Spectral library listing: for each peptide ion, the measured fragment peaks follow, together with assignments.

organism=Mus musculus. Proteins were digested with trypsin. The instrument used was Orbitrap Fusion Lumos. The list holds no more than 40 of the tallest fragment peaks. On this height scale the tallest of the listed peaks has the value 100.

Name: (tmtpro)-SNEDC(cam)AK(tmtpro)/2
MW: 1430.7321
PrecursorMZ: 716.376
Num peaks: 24
137.678 9
172.793 10
230.172 73
233.181 13
297.206 12
305.216 35 tag ion
392.248 23 b1
451.326 27 y1
522.360 22 y2
635.338 13 b3
682.389 43 y3
707.889 12
750.363 40 b4
753.740 10
755.412 10
882.409 15
910.386 14 b5
1127.538 15
1202.580 13
1259.616 25
1270.610 28
1275.617 59
1276.633 100
1332.112 12
How sure: 99%

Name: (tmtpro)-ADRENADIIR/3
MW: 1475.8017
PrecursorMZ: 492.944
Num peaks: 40
102.056 12 immonium E
112.088 13 immonium R-NH3
115.087 9
116.071 10
156.114 12
158.093 15 y1-NH3
175.120 100 y1
199.182 10
230.171 9
271.177 17 y2-NH3
288.206 12 y2
305.217 12 tag ion
376.253 11 b1
401.289 62 y3
461.212 13
491.279 15 b2
516.316 12 y4
538.771 86 b7++
586.261 12
587.357 13 y5
595.317 10 b8++
630.356 13 b3-NH3
652.343 14
652.845 29
658.339 16
660.851 34
661.351 63
684.373 10 y6-NH3
701.411 21
828.532 9
829.535 13
830.426 18 y7
903.389 9
904.390 13
915.402 10
920.413 23
921.417 42
950.421 10
1034.500 10
1084.546 10 y9-NH3
How sure: 99%

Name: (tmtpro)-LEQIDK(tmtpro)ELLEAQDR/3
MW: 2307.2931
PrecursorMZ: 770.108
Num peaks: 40
104.054 40
110.072 73
120.082 16
169.134 53
175.120 76 y1
197.131 33
215.140 23
230.171 78
305.216 33 tag ion
388.290 18
404.285 42
418.301 28 b1
451.323 83
489.244 41 y4
547.338 22 b2
580.366 39
590.364 26
610.641 43
661.404 50
675.400 31 b3
691.396 15
709.406 45
788.484 23 b4
789.473 18 b8++
789.986 20
822.493 38
850.950 20
851.463 15
901.467 42
903.522 17 b5
915.463 100
951.000 20
964.996 57
1030.530 20
1077.094 35
1077.603 71
1250.663 23
1251.694 20
1998.068 15
2369.273 18
How sure: 99%

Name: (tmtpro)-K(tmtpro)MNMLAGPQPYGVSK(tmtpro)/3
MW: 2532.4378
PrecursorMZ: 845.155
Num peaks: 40
101.071 15 immonium Q
115.087 25
136.076 22 immonium Y
226.120 29 PQ internal
230.171 49
233.130 32
305.217 29 tag ion
318.146 27 PYG internal
329.094 39
388.290 18
389.223 14
414.183 19
442.176 16
451.323 45 y1
491.806 47 b3++
538.355 100 y2
543.329 37
557.327 72 b4++
599.870 19
600.374 20
613.869 52 b5++
637.425 29 y3
649.386 41 b6++
677.895 38 b7++
678.401 44 b7++ M+1
694.445 74 y4
734.944 17
737.525 23 b1
776.459 45
777.472 29
790.956 15
857.511 29 y5
954.564 78 y6
982.599 17 b3
1065.596 15 y7-NH3
1113.645 20 b4
1143.659 14
1198.704 15
1226.736 21 b5
1297.772 18 b6
How sure: 99%